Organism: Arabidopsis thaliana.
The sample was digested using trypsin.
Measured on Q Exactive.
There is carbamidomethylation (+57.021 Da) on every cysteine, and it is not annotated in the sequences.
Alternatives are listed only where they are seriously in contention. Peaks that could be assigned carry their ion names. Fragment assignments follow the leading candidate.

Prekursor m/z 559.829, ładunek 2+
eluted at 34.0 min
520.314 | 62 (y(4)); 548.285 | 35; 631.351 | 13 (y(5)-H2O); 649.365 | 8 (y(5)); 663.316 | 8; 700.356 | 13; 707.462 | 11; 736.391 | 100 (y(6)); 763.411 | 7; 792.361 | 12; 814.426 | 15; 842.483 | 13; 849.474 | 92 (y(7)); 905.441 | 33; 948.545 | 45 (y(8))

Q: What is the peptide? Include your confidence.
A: GIVLSEPLYK (confident)